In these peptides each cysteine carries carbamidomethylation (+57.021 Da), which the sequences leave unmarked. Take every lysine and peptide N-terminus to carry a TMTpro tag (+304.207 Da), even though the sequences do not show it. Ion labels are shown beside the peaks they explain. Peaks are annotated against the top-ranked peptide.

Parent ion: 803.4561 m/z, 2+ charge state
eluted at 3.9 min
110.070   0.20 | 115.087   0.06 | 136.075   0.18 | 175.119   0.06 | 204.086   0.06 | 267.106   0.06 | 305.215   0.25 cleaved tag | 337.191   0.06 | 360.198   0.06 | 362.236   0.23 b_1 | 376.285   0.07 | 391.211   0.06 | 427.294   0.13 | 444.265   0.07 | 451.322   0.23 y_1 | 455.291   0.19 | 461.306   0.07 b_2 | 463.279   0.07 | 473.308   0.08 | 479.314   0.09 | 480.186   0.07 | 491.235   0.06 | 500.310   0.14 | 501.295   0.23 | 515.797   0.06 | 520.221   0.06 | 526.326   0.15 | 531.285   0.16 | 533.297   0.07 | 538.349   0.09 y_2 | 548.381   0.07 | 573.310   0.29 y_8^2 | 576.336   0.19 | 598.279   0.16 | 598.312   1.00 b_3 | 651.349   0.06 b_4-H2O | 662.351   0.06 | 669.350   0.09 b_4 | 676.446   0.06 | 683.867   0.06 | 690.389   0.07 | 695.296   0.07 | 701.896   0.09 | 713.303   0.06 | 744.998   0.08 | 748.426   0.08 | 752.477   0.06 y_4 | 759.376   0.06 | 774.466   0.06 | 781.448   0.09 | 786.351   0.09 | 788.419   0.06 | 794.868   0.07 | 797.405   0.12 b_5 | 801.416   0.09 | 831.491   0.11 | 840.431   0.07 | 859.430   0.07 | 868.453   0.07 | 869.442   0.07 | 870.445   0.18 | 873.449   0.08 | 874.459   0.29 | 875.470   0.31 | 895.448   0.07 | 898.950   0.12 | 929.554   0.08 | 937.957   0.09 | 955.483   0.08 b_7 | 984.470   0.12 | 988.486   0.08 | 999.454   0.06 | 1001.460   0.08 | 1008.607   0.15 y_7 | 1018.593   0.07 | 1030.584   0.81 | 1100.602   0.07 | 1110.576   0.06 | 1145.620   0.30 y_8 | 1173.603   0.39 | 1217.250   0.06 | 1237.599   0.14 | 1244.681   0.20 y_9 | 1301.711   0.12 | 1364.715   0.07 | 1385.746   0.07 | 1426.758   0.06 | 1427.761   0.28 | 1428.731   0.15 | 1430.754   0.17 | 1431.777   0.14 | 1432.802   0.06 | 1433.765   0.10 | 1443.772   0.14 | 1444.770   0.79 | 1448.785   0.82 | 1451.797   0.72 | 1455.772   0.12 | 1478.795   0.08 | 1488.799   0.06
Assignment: GVDAQGTLSK, carrying a sodium ion in place of a proton (+21.982 Da) at an undetermined site [90%]
Source protein: Myelin basic protein (MBP, P02686); Species: Homo sapiens; Precursor neutral mass: 1604.898 Da

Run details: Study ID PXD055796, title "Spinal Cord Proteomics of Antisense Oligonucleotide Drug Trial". In terms of species, the sample is from Homo sapiens. Conditions of this sample: run type: fraction series; material: spinal cord tissue; extract: high-pH reversed-phase peptide fraction; fraction: 86. Proteins were cut into peptides with trypsin. Mass spectrometer: Orbitrap Astral. Fragmentation method: HCD.